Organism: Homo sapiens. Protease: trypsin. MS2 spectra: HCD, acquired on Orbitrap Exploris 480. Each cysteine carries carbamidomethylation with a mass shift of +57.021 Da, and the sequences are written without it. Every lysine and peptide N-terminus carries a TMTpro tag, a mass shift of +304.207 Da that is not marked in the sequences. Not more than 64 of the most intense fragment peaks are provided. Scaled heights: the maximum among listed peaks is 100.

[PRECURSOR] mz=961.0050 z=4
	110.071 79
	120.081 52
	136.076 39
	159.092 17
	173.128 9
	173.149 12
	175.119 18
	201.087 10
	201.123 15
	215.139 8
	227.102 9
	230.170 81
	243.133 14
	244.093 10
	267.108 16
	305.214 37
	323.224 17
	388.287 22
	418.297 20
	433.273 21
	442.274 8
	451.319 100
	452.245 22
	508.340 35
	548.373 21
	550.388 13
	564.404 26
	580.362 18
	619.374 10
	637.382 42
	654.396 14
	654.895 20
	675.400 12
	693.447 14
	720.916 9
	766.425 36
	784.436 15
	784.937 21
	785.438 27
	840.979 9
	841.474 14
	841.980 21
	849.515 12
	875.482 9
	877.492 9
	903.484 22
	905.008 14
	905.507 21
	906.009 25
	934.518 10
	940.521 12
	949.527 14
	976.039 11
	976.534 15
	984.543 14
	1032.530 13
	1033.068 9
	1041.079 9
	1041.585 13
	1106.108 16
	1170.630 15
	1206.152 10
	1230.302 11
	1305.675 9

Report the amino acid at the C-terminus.
Lysine, written K.

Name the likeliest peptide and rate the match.
QLEAEKMELQSALEEAEASLEHEEGK (99%)

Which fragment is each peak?
110.07 → imm. H
305.21 → intact tag
433.27 → b1
451.32 → y1
452.25 → y5(2+)
508.34 → y2
619.37 → y3-H2O
637.38 → y3
654.40 → b6(2+)
654.90 → b6(2+) isotope
675.40 → b3
766.43 → y4
784.44 → b8(2+)
784.94 → b8(2+) isotope
785.44 → b8(2+) 2nd isotope
840.98 → b9(2+)
841.47 → b9(2+) isotope
841.98 → b9(2+) 2nd isotope
875.48 → b5
903.48 → y5
905.01 → b10(2+)
905.51 → b10(2+) isotope
906.01 → b10(2+) 2nd isotope
1032.53 → y6

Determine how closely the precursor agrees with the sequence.
Error in ppm: -0.3 (calculated m/z 961.0053).

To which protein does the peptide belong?
Myosin-7 (MYH7, P12883), residues 1532 to 1557.

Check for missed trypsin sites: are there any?
Count: 1. Location: after K6.

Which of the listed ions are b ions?
b1, b3, b5, b6, b8, b9 and b10.